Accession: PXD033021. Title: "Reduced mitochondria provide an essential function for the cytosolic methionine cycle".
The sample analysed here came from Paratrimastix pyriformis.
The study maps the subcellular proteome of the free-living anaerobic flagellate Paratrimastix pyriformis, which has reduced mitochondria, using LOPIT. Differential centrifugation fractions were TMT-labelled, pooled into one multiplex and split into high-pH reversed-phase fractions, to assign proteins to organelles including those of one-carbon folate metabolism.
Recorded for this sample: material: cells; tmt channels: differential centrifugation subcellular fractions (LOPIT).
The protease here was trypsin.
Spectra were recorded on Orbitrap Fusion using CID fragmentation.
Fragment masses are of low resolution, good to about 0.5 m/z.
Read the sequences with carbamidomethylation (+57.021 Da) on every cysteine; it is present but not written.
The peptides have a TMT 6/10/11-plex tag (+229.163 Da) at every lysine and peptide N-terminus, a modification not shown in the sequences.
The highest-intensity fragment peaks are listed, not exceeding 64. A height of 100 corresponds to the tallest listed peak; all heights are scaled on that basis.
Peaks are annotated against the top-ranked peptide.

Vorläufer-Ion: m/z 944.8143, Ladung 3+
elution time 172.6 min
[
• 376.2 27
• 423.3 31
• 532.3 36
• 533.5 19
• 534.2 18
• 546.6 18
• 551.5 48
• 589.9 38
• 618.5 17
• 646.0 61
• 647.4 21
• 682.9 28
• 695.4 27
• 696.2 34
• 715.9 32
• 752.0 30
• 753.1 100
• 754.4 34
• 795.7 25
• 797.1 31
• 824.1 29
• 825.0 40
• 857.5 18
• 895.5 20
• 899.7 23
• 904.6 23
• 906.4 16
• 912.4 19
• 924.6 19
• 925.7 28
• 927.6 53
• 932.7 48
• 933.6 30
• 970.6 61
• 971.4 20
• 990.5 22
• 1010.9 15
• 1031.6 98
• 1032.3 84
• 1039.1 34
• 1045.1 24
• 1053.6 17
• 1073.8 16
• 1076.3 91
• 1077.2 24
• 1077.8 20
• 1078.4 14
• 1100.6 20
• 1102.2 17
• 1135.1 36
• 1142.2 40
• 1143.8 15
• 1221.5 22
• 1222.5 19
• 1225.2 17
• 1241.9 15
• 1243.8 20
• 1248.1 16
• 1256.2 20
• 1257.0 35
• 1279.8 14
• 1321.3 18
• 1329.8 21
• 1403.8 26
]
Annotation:
423.3: y3
551.5: y4
715.9: b11^2
797.1: b12^2
857.5: b6
925.7: y8
970.6: b7
971.4: b7 13C
1031.6: b17-18^2
1039.1: y18^2
1076.3: b18^2
1256.2: b21^2
1329.8: b22^2
1403.8: y12
Leading candidate: AVPVCTLPQYAYDVTTAAMQTFR, 90%
Formula: C124[13C]4H199N30[15N]O37S2; Mass error: +0.8 ppm; Bonds covered: 11 of 22; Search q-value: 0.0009; Observed mass: 2831.421 Da; Specificity: one end was not made by the enzyme